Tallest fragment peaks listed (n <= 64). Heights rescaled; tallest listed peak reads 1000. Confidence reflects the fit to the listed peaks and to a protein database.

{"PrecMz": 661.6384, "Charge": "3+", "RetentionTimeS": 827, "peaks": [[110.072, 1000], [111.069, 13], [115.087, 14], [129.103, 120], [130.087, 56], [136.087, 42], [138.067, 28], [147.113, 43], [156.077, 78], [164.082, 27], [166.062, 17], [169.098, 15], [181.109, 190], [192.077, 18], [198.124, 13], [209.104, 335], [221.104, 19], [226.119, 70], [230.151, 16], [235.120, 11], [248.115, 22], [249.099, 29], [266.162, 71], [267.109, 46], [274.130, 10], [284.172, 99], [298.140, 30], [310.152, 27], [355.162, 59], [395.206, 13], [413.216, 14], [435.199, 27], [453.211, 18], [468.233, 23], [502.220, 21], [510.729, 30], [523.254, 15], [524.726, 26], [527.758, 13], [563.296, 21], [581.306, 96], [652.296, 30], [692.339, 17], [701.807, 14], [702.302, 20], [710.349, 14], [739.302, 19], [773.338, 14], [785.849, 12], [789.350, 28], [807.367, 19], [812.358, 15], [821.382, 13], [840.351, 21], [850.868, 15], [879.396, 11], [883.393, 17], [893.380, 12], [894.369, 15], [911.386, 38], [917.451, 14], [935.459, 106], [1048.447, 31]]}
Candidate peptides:
1. HATKDDNEHPQEPAEHK | 0.99
Molecular formula: C82H123N27O31
Explained intensity: 86%
Backbone bonds with an ion: 10 of 16
Neutral mass: 1981.893 Da
Matched peaks:
immonium H	110.072
y1-H2O	129.103
y1-NH3	130.087
y1	147.113
internal PA	169.098
a2	181.109
internal PQ-CO	198.124
b2	209.104
internal PQ	226.119
internal TK	230.151
internal HP	235.120
internal EH-H2O	249.099
y2-H2O	266.162
internal EH	267.109
y2	284.172
internal EPA	298.140
b3	310.152
internal PQE	355.162
y3-H2O	395.206
y3	413.216
internal PAEH	435.199
y8++	468.233
internal PQEPA	523.254
b9++	524.726
y9-H2O++	527.758
y5-H2O	563.296
y5	581.306
internal PQEPAE	652.296
y6-H2O	692.339
b12++	701.807
b12++ M+1	702.302
y6	710.349
y13++	773.338
b14++	785.849
y7-NH3	821.382
y15-NH3++	879.396
a8	883.393
b8-H2O	893.380
b8-NH3	894.369
b8	911.386
y8-H2O	917.451
y8	935.459
b9	1048.447

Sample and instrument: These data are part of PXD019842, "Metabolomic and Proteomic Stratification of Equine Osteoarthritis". Sample species: Equus caballus. The sample: material: synovial fluid; extract: native (no depletion). Digested with trypsin. Run on Q Exactive.